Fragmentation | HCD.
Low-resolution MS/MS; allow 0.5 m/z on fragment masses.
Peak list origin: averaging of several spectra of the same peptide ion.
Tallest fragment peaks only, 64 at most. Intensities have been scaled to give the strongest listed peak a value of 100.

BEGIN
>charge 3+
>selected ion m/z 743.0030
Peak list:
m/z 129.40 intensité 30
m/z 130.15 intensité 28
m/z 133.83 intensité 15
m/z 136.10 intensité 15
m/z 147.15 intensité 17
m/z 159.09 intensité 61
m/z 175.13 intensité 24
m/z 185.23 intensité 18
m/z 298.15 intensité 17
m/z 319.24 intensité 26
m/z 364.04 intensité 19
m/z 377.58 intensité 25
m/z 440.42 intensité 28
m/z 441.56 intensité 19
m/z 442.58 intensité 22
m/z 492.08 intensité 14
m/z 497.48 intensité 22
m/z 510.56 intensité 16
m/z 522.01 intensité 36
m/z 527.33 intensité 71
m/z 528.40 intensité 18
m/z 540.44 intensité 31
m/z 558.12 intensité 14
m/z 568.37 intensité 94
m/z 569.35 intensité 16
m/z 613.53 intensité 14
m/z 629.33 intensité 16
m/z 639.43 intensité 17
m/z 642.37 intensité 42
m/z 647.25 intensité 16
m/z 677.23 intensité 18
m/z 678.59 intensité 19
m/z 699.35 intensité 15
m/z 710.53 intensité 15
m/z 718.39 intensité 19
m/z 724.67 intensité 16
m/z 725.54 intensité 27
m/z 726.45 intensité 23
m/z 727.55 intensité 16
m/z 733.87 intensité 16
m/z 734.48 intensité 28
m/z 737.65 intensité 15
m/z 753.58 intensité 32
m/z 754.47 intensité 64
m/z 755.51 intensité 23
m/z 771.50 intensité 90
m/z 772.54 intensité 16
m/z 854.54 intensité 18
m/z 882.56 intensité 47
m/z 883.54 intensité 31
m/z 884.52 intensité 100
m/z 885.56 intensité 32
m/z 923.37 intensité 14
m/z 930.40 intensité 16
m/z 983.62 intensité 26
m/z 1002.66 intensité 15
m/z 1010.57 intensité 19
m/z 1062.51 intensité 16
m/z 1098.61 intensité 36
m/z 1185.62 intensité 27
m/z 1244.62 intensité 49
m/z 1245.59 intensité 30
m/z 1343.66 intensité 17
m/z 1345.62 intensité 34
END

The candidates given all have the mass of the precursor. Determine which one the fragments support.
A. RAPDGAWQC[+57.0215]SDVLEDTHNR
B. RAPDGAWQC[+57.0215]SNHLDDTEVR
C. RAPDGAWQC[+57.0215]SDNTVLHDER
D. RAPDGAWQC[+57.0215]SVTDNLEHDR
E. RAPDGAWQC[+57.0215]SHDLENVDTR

A, which is RAPDGAWQC[+57.0215]SDVLEDTHNR. b and y ions matched to peaks: 22 for A, 14 for B, 16 for C, 13 for D and 13 for E.

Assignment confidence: secure
Labelled peaks:
m/z 159.09: Imm-W
m/z 175.13: y1
m/z 440.42: b4
m/z 497.48: b5
m/z 522.01: b9^2
m/z 527.33: y4
m/z 528.40: y4 iso1
m/z 568.37: b6
m/z 569.35: b6 iso1
m/z 642.37: y5
m/z 647.25: b17^3
m/z 737.65: y12^2
m/z 754.47: b7
m/z 755.51: b7 iso1
m/z 771.50: y6
m/z 772.54: y6 iso1
m/z 854.54: a8
m/z 882.56: b8
m/z 883.54: b8 iso1
m/z 884.52: y7
m/z 885.56: y7 iso1
m/z 983.62: y8
m/z 1098.61: y9
m/z 1185.62: y10
m/z 1244.62: b11
m/z 1245.59: b11 iso1
m/z 1343.66: b12
m/z 1345.62: y11